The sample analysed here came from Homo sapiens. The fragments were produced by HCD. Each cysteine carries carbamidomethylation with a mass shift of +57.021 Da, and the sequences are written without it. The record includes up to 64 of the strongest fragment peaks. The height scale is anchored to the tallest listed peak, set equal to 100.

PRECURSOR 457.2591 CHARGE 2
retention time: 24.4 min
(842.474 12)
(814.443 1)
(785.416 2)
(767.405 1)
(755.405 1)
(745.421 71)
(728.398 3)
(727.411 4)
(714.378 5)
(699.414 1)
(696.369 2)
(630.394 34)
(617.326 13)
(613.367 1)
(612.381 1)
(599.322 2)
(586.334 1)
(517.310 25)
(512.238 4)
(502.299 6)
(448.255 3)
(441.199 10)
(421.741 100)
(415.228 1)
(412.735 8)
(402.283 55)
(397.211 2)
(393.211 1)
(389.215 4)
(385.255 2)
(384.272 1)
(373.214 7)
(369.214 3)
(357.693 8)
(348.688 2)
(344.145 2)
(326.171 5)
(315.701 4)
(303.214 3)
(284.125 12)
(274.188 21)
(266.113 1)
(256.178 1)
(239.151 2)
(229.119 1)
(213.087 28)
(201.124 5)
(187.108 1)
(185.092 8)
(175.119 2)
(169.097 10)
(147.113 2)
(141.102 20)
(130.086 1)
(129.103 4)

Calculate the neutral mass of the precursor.
It comes to 912.504 Da, via (m/z − 1.00728) × 2.

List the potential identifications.
APDLDVRK
How sure: 0.99

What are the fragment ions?
147.11 -> y1 | 303.21 -> y2 | 402.28 -> y3 | 517.31 -> y4 | 630.39 -> y5 | 315.70 -> y5^2 | 745.42 -> y6 | 373.21 -> y6^2 | 842.47 -> y7 | 421.74 -> y7^2 | 169.10 -> b2 | 284.13 -> b3 | 397.21 -> b4 | 512.24 -> b5 | 767.41 -> b7 | 129.10 -> y1-H2O | 130.09 -> y1-NH3 | 384.27 -> y3-H2O | 385.26 -> y3-NH3 | 612.38 -> y5-H2O | 613.37 -> y5-NH3 | 727.41 -> y6-H2O | 728.40 -> y6-NH3 | 412.74 -> y7-H2O^2 | 266.11 -> b3-H2O | 141.10 -> a2 | 369.21 -> a4 | 448.26 -> prec-H2O^2 | 185.09 -> int PD-CO | 201.12 -> int DL-CO | 213.09 -> int PD | 229.12 -> int DL | 256.18 -> int VR | 326.17 -> int PDL | 344.15 -> int DLD | 441.20 -> int PDLD | 696.37 -> int PDLDVR

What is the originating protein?
Oxytocin-neurophysin 1 (OXT, P01178), residues 33 to 40.